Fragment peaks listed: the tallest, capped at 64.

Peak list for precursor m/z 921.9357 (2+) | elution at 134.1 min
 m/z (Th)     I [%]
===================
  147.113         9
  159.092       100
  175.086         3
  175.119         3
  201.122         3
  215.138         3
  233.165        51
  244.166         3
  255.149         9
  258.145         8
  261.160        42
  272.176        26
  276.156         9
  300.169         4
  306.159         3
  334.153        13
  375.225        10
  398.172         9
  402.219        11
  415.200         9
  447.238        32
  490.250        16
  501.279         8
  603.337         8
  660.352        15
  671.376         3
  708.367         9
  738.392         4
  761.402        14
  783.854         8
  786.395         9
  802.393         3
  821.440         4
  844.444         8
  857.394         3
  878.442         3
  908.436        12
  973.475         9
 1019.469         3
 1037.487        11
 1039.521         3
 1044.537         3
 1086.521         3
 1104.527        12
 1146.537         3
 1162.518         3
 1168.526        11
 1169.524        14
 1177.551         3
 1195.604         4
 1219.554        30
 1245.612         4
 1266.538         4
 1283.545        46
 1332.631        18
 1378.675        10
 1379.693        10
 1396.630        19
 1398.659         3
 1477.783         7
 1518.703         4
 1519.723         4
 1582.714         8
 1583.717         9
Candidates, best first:
* LFWIDMEM(+15.99)TGLDVEK | 70%
* LFWLDMEM(+15.99)TGLDVEK | 25%
Mass alone cannot separate the I and L versions.
Measured neutral mass: 1841.857 Da
Peak annotations (first sequence): 147.113 -> y1, 276.156 -> y2, 375.225 -> y3, 490.250 -> y4, 603.337 -> y5, 660.352 -> y6, 761.402 -> y7, 908.436 -> y8, 1037.487 -> y9, 1168.526 -> y10, 1283.545 -> y11, 1396.630 -> y12, 1582.714 -> y13, 261.160 -> b2, 447.238 -> b3, 258.145 -> y2-H2O, 844.444 -> y8-CH4SO, 1019.469 -> y9-H2O, 1104.527 -> y10-CH4SO, 1219.554 -> y11-CH4SO, 1266.538 -> y11-NH3, 1332.631 -> y12-CH4SO, 1518.703 -> y13-CH4SO, 233.165 -> a2, 272.176 -> internal-WI-CO, 300.169 -> internal-WI, 306.159 -> internal-FW-CO, 334.153 -> internal-FW, 415.200 -> internal-WID, 159.092 -> imm W, 1169.524 -> y10 M+1, 1583.717 -> y13 M+1

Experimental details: Sample conditions: organism: Bdellovibrio bacteriovorus; material: cells; extract: whole cell extract; method: Q Exactive, HCD, 120 min gradient. Digestion protease: trypsin. Fragment ions were generated by HCD.